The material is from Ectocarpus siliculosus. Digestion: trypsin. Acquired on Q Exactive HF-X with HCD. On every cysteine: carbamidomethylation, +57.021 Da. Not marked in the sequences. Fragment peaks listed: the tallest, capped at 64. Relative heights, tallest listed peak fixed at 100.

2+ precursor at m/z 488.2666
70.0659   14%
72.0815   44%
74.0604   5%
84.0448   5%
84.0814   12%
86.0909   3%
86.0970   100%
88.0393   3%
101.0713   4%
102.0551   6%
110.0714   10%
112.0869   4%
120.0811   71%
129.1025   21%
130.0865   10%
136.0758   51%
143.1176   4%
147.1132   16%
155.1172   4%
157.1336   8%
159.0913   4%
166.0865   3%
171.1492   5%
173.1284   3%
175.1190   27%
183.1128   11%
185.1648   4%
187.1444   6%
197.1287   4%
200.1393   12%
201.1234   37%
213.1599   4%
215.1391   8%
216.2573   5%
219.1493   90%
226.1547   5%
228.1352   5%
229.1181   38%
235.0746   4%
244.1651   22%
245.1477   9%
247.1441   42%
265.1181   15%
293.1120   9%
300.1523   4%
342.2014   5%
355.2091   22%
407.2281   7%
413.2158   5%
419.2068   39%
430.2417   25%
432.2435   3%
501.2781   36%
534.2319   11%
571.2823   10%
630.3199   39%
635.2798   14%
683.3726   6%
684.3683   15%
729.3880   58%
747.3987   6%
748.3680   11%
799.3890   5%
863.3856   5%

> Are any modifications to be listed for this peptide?
No, there is none to report.

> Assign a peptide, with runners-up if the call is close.
FVVEAPSAR - 99%

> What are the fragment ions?
| m/z | ion |
|---|---|
| 175.12 | y1 |
| 430.24 | y4 |
| 501.28 | y5 |
| 630.32 | y6 |
| 729.39 | y7 |
| 247.14 | b2 |
| 413.22 | y4-NH3 |
| 219.15 | a2 |
| 70.07 | imm. P |
| 72.08 | imm. V |
| 84.04 | imm. E-H2O |
| 102.06 | imm. E |
| 112.09 | imm. R-NH3 |
| 120.08 | imm. F |
Probable co-eluting peptide: LDLTDPM[Oxidation]R, charge 2, m/z 488.74; its peaks: b2 229.12, b3 342.20, y3 419.21, y4 534.23, y5 635.28, y6 748.37